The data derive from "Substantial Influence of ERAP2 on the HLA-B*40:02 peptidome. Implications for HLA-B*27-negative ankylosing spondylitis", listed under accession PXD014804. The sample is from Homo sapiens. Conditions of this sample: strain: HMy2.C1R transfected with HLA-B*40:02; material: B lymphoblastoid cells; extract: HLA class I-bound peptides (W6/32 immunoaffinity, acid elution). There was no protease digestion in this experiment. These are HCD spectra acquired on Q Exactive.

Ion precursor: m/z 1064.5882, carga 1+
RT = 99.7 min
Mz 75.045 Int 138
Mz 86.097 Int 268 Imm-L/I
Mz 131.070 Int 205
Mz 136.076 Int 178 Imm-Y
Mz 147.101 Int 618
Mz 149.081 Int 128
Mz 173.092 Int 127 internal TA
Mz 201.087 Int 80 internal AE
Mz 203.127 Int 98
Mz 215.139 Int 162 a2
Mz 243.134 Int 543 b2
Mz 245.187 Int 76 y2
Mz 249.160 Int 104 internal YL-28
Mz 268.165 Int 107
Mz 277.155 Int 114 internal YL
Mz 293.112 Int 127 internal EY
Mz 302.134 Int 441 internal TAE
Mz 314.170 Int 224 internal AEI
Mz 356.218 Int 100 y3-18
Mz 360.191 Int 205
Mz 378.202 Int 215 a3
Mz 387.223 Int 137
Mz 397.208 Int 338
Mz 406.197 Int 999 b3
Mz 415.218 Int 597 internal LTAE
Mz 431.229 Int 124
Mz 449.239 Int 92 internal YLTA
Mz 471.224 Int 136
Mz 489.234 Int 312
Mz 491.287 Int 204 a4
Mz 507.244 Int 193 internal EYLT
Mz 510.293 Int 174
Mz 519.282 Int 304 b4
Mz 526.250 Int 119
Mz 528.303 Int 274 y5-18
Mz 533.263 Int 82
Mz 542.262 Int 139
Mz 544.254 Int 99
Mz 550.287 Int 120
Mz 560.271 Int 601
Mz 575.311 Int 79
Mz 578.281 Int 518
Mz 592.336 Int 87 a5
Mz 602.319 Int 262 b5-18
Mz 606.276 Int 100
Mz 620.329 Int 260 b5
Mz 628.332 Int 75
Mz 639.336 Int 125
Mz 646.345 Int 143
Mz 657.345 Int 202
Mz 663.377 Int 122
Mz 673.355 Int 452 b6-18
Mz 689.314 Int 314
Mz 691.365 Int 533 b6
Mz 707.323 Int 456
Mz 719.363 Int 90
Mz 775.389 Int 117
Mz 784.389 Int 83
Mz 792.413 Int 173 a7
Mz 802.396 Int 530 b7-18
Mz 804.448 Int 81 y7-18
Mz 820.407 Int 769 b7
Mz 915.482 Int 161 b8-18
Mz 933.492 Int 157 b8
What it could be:
#1 LEYLTAEIL [highly likely]
#2 LTYAELELI [less likely]
PTMs: none | Theoretical neutral mass: 1063.5801 Da | Explained intensity: 59% | Bond coverage: 7 of 8 | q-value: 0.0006 | Observed mass: 1063.581 Da